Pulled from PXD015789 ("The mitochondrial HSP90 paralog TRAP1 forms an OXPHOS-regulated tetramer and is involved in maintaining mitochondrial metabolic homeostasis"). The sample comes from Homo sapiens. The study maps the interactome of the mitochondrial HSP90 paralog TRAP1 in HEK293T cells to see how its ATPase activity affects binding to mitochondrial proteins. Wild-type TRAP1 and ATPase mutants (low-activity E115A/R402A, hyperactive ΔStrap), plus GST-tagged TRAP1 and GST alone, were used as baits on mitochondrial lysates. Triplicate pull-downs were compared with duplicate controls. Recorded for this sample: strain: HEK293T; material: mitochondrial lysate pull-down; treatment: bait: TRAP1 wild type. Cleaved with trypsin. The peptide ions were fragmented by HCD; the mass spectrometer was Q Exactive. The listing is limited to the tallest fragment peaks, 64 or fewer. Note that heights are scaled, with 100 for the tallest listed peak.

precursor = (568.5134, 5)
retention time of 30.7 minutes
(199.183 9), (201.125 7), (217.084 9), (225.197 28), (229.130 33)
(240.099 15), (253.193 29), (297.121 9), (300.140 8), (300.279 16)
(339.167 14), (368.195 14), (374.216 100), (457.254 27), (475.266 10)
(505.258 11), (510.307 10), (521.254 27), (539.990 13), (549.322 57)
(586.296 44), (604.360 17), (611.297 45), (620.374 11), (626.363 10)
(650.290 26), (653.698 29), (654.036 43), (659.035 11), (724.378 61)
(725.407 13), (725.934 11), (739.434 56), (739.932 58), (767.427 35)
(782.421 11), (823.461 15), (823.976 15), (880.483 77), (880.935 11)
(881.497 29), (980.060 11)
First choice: VTNVKVTLRLDTHPAMVTVLEM(+15.99)GAAR - 85% / none of these - 15%
Modifications: oxidation on M22
Monoisotopic mass: 2837.5256 Da
Error: +1.8 ppm
Share of listed intensity explained: 50%
Bond coverage: 7 of 25
Source protein: Heat shock protein 75 kDa, mitochondrial (TRAP1, Q12931)
Protein's organism: Homo sapiens
Fragment ions:
374.216: y4+
521.254: y5+
650.290: y6+
201.125: b2+
620.374: b11++
739.434: b13++
549.322: b15+++
229.130: y2-NH3+
457.254: y5-CH4SO+
586.296: y6-CH4SO+
880.483: b16-NH3++
980.060: b18-H2O++
300.140: internal PAM
739.932: b13++ isotope